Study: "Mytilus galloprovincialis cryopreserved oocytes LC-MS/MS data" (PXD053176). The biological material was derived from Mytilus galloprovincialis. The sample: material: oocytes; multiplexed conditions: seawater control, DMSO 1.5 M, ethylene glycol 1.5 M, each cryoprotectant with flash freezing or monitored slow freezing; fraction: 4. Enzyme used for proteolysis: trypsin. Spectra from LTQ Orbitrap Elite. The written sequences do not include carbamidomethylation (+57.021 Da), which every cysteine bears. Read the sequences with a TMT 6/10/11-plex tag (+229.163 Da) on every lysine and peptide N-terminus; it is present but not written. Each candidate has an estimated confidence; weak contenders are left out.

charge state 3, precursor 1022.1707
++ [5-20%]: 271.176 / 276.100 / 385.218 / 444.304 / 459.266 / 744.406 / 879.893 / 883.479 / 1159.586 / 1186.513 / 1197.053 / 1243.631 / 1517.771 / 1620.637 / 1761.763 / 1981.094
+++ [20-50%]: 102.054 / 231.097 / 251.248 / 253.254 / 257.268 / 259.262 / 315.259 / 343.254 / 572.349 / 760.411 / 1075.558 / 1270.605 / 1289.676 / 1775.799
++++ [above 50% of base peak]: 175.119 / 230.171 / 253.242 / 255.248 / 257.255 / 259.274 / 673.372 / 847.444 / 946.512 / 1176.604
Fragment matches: 102.054 [immonium E] | 175.119 [y1] | 230.171 [whole tag] | 231.097 [internal-TE] | 271.176 [y2-NH3] | 276.100 [internal-SGM] | 315.259 [a1] | 343.254 [b1] | 385.218 [y3-NH3] | 444.304 [b2] | 459.266 [y4] | 572.349 [y5] | 673.372 [b4] | 744.406 [b5] | 760.411 [y7] | 847.444 [y8] | 879.893 [b13-NH3^2] | 883.479 [b6-NH3] | 946.512 [y9] | 1075.558 [y10] | 1159.586 [y11-NH3] | 1176.604 [y11] | 1270.605 [b9-NH3] | 1289.676 [y12] | 1517.771 [y14] | 1775.799 [b13]
Best hit: ITNDAREEEMENNLTEVSGMLGNLR
Probability: 99%
Modified residues: only the fixed ones; Explained intensity: 63%; Cleavages seen: 14 of 24; Protein's organism: Mytilus galloprovincialis